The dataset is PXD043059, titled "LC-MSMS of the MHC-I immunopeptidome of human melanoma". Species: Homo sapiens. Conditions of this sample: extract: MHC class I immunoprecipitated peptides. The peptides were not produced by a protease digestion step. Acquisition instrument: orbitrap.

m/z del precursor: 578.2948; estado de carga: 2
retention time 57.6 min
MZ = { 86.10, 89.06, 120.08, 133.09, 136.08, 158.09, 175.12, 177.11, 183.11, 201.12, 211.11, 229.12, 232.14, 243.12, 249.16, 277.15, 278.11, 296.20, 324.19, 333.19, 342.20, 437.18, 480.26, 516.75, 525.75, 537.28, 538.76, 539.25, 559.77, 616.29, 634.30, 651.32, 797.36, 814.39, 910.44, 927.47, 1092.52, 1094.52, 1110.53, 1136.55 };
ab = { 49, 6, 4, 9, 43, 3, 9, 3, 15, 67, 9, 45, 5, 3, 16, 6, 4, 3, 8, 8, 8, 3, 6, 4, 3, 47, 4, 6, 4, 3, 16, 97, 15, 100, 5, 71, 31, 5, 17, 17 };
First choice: EVLYNGFTGR (confidence 0.99)
Precursor mass error: +2.6 ppm | Share of listed intensity explained: 83% | Protein match: DNA-directed RNA polymerase II subunit RPB2 (POLR2B, P30876) | Observed mass: 1154.575 Da | Order not shown by the fragments: E1-V2
Fragment ions: 86.10 = Imm-L/I, 120.08 = Imm-F, 136.08 = Imm-Y, 158.09 = y1-NH3, 175.12 = y1, 201.12 = a2, 211.11 = b2-H2O, 229.12 = b2, 232.14 = y2, 249.16 = int(LY-CO), 277.15 = int(LY), 278.11 = int(YN), 324.19 = b3-H2O, 333.19 = y3, 342.20 = b3, 480.26 = y4, 537.28 = y5, 634.30 = y6-NH3, 651.32 = y6, 797.36 = y7-NH3, 814.39 = y7, 910.44 = y8-NH3, 927.47 = y8